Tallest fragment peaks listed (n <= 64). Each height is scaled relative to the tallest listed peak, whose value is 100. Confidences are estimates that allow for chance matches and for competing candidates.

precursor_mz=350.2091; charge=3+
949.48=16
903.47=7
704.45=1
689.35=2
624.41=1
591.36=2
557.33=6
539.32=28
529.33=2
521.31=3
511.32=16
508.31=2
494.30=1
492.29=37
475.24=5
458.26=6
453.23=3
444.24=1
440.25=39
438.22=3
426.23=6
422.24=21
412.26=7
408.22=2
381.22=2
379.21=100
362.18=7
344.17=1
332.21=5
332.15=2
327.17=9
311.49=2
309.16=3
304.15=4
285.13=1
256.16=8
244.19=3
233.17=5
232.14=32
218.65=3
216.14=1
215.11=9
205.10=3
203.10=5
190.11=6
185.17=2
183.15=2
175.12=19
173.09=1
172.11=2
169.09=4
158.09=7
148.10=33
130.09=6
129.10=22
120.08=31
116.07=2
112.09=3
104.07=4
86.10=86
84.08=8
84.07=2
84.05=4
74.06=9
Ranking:
- ESKLVLFGR [confident]
Modifications: none
Chemical formula: C48H81N13O13
Theoretical neutral mass: 1047.6077 Da
Share of listed intensity explained: 66%
Bond coverage: 6 of 8
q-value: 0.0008
Protein: Prenylated Rab acceptor protein 1 (RABAC1, Q9UI14)
Taxon: Homo sapiens
Labelled peaks:
949.48=16 ?
903.47=7 ?
704.45=1 y6
689.35=2 ?
624.41=1 ?
591.36=2 y5
557.33=6 b5
539.32=28 b5-H2O
529.33=2 ?
521.31=3 ?
511.32=16 ?
508.31=2 ?
494.30=1 ?
492.29=37 y4
475.24=5 ?
458.26=6 b4
453.23=3 ?
444.24=1 ?
440.25=39 b4-H2O
438.22=3 ?
426.23=6 ?
422.24=21 ?
412.26=7 ?
408.22=2 ?
381.22=2 ?
379.21=100 y3
362.18=7 y3-NH3
344.17=1 ?
332.21=5 ?
332.15=2 ?
327.17=9 b3-H2O
311.49=2 ?
309.16=3 ?
304.15=4 ?
285.13=1 ?
256.16=8 ?
244.19=3 ?
233.17=5 ?
232.14=32 y2
218.65=3 ?
216.14=1 internal SK
215.11=9 y2-NH3
205.10=3 internal FG
203.10=5 ?
190.11=6 y3²⁺
185.17=2 ?
183.15=2 ?
175.12=19 y1
173.09=1 b3²⁺
172.11=2 ?
169.09=4 ?
158.09=7 y1-NH3
148.10=33 ?
130.09=6 ?
129.10=22 ?
120.08=31 imm F
116.07=2 ?
112.09=3 imm R-NH3
104.07=4 ?
86.10=86 imm L/I
84.08=8 imm K-NH3
84.07=2 ?
84.05=4 imm E-H2O
74.06=9 ?

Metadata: Sample origin: Homo sapiens. Sample details: extract: MHC class I immunoprecipitated peptides. Enzyme field: none; sample not digested. Run on orbitrap.